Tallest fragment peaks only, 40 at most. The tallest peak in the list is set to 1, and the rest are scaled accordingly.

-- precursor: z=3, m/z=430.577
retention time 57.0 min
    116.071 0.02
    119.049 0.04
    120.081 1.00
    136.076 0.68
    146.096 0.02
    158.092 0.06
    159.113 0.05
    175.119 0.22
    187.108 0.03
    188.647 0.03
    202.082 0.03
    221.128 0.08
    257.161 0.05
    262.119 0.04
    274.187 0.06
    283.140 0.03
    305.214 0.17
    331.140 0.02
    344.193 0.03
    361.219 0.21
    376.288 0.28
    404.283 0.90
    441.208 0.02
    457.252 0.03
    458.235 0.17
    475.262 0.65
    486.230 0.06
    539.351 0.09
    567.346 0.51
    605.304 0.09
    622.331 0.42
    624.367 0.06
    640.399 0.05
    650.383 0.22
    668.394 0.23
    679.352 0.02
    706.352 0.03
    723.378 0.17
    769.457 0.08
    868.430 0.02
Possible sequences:
1) [TMTpro]-VYTFNSVR (confidence 99%)
Calculated mass: 1288.7100 Da; Explained intensity: 93%
Ion assignments:
mz,ion
120.081,F immonium
136.076,Y immonium
158.092,y1-NH3
159.113,internal SV-CO
175.119,y1
187.108,internal SV
202.082,internal NS
257.161,y2-NH3
262.119,internal FN
274.187,y2
305.214,tag ion
344.193,y3-NH3
361.219,y3
376.288,a1
404.283,b1
457.252,y4-H2O
458.235,y4-NH3
475.262,y4
539.351,a2
567.346,b2
605.304,y5-NH3
622.331,y5
640.399,a3
650.383,b3-H2O
668.394,b3
706.352,y6-NH3
723.378,y6
868.430,y7-H2O

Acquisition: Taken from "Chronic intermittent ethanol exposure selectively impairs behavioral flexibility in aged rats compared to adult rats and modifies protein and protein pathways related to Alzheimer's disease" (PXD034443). Sample: Rattus norvegicus. Experimental condition: material: hippocampus; time: young adult (8 weeks old at start); tmt mix: ethanol gavage and water gavage rats; fraction: 12. Protease used: trypsin. The experiment used Q Exactive HF as its mass spectrometer.